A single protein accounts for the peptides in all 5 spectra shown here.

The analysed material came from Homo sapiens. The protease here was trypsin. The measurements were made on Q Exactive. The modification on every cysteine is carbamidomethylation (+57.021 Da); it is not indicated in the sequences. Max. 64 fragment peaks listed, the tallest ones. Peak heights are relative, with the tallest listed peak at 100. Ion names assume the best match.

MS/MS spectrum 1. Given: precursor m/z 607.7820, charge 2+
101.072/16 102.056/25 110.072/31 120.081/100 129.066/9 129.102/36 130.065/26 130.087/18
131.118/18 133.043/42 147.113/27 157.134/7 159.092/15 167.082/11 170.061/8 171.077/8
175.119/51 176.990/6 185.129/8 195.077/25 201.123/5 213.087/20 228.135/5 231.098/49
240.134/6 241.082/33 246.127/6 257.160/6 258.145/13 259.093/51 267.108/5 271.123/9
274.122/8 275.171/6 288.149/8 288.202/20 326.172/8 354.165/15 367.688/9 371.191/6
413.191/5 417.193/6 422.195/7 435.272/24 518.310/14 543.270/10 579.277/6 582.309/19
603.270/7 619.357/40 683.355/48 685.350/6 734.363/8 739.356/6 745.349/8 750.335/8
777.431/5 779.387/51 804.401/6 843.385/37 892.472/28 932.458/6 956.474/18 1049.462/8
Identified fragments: y1 +R at 175.119, y2 +I at 288.202, y3 +F at 435.272, y4 +M[Oxidation] at 582.309, y5 +T at 683.355, y6 +C at 843.385, y6 2+ at 422.195, y7 +L at 956.474, b2 +EE at 259.093, y4-CH4SO at 518.310, y5-CH4SO at 619.357, y6-CH4SO at 779.387, y6-H2O 2+ at 413.191, y7-CH4SO at 892.472, b2-H2O at 241.082, b3-H2O at 354.165, a1 at 102.056, a2 at 231.098, internal-LC-CO at 246.127, internal-LC at 274.122, imm. F at 120.081, imm. C(cam) at 133.043
Ranked matches: {"EELCTM[Oxidation]FIR": 0.99}

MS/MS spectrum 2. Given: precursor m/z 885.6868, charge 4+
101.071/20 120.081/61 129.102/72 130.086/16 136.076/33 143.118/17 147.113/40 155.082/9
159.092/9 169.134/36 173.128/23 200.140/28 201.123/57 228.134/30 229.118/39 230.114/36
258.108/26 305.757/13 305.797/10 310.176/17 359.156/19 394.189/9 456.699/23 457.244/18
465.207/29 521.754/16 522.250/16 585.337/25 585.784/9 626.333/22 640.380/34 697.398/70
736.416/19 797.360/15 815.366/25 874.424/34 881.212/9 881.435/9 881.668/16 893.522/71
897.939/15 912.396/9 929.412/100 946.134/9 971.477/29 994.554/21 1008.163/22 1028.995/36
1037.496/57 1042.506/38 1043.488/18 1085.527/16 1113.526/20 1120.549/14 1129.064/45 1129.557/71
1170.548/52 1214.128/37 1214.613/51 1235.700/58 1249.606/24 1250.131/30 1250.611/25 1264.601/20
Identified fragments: y1 +K at 147.113, y2 +Y at 310.176, y3 +F at 457.244, y4 +K at 585.337, y7 +SSD at 874.424, y8 +Y at 1037.496, y10 +NI at 1264.601, y15 2+ at 897.939, y16 2+ +F at 971.477, y17 2+ +D at 1028.995, y18 2+ +L at 1085.527, y19 2+ +S at 1129.064, y21 2+ +GL at 1214.128, y22 2+ +A at 1249.606, b7 at 815.366, b8 +N at 929.412, b8 2+ at 465.207, b9 +I at 1042.506, b9 2+ at 521.754, b10 +A at 1113.526, b11 +G at 1170.548, b11 2+ at 585.784, y1-H2O at 129.102, y1-NH3 at 130.086, y19-NH3 2+ at 1120.549, b7-H2O at 797.360, b8-NH3 at 912.396, b8-NH3 2+ at 456.699, b21-H2O 2+ at 1129.557, prec-NH3 4+ at 881.435, internal-SL-CO at 173.128, internal-LN-CO at 200.140, internal-SL at 201.123, internal-LN at 228.134, internal-LD at 229.118, imm. F at 120.081, imm. Y at 136.076
Ranked matches: {"FDHTNSLNIAGLSLDFSSKLDNIYSSDKFYK": 0.99}

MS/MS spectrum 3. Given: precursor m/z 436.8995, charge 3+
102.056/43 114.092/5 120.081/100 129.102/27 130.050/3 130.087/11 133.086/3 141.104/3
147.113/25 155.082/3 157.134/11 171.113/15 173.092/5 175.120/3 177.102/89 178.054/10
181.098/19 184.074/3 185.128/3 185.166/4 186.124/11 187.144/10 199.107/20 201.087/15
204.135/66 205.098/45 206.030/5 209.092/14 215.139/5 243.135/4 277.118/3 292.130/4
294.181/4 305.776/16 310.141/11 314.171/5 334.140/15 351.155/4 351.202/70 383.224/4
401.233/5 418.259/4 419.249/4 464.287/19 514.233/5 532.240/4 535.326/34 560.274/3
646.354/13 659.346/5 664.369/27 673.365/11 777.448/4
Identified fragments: y1 +K at 147.113, y2 +G at 204.135, y3 +F at 351.202, y4 +L at 464.287, y5 +A at 535.326, y6 +E at 664.369, y7 +L at 777.448, b2 +GF at 205.098, b3 +E at 334.140, b5 +PT at 532.240, y1-H2O at 129.102, y1-NH3 at 130.087, y2-H2O at 186.124, y6-H2O at 646.354, b5-H2O at 514.233, a2 at 177.102, internal-AL-CO at 157.134, internal-PT-CO at 171.113, internal-EA-CO at 173.092, internal-PT-H2O at 181.098, internal-AL at 185.128, internal-TL-CO at 187.144, internal-PT at 199.107, internal-EA at 201.087, internal-TL at 215.139, internal-LE at 243.135, internal-FE at 277.118, internal-LEA at 314.171, imm. E at 102.056, imm. F at 120.081
Ranked matches: {"GFEPTLEALFGK": 0.99}

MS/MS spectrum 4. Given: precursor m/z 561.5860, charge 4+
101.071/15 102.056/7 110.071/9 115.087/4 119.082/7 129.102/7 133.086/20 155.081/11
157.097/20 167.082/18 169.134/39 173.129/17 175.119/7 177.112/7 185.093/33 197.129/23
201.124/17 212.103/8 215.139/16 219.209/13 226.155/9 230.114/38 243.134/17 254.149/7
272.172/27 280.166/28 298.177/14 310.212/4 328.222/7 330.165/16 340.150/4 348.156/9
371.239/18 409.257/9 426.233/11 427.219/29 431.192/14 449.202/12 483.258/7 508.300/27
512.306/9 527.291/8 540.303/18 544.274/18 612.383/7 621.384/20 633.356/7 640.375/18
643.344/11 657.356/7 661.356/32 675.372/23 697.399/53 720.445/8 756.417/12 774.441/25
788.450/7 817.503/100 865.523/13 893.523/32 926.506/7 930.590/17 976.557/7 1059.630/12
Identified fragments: y1 +R at 175.119, y2 +P at 272.172, y3 +V at 371.239, y4 +H at 508.300, y5 +L at 621.384, y6 +V at 720.445, y7 +P at 817.503, y7 2+ at 409.257, y8 +L at 930.590, y9 +E at 1059.630, b2 +VP at 197.129, b6 at 661.356, b7 +I at 774.441, b6-H2O at 643.344, a2 at 169.134, internal-LPS-H2O at 280.166, internal-LPS at 298.177, internal-LPV at 310.212, internal-TLI at 328.222, internal-SLE at 330.165, internal-PSY at 348.156, internal-PSLE at 427.219, internal-PSYT at 449.202, internal-PSLEL at 540.303, internal-PSYTLI at 675.372, imm. E at 102.056, imm. H at 110.071
Ranked matches: {"VPSYTLILPSLELPVLHVPR": 0.99}

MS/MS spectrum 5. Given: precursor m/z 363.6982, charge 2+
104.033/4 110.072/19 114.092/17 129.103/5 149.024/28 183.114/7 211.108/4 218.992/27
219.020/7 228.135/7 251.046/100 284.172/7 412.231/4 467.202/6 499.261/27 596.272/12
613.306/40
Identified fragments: y2 +HK at 284.172, y4 +GA at 412.231, y5 +S at 499.261, y6 +N at 613.306, b2 +IN at 228.135, y1-H2O at 129.103, b2-NH3 at 211.108, imm. H at 110.072
Ranked matches: {"INSGAHK": 0.99}

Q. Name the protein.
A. Apolipoprotein B-100 (APOB, P04114).